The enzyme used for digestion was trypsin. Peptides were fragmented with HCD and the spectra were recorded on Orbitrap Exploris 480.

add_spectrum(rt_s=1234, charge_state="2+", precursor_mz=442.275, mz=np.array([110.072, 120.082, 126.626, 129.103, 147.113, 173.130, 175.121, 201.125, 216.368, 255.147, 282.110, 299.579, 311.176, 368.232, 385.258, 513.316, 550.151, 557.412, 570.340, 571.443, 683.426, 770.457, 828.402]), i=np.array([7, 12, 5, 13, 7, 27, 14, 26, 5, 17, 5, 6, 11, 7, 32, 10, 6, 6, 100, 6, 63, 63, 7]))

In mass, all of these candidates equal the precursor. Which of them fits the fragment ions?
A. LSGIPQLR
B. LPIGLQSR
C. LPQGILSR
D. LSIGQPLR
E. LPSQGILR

The answer is D. b and y ions with a match: 5 for A, 2 for B, 2 for C, 7 for D and 2 for E.

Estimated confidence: 99%
Assigned peaks:
- 175.121: y1 +R
- 385.258: y3 +PL
- 513.316: y4 +Q
- 570.340: y5 +G
- 683.426: y6 +I
- 770.457: y7 +S
- 201.125: b2 +LS
- 368.232: y3-NH3
- 173.130: a2